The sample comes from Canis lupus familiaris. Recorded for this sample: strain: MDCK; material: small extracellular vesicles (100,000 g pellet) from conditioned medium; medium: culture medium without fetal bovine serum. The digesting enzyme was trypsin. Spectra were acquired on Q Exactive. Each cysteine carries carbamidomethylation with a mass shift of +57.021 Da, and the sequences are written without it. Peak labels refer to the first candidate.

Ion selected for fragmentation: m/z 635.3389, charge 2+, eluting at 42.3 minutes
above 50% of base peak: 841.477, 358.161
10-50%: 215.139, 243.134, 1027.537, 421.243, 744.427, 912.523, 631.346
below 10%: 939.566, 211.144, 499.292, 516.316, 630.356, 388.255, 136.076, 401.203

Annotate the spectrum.
ion	m/z
y4	388.255
y5 +Q	516.316
y6 +D	631.346
y7 +L	744.427
y8 +P	841.477
y8++	421.243
y9 +A	912.523
y10 +D	1027.537
b2 +LE	243.134
b3 +D	358.161
y5-NH3	499.292
a2	215.139
int. PL	211.144

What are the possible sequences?
LEDAPLDQAGLK (99%)

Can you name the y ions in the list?
y4, y5, y6, y7, y8, y9 and y10.

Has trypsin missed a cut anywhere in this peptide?
No site was missed.

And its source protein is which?
Epidermal growth factor receptor kinase substrate 8-like protein 2 (EPS8L2, A0A8C0RDD2), residues 638 to 649 (shared; other genes: 1).

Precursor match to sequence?
Calculated m/z 635.3379 implies an error of +1.6 ppm.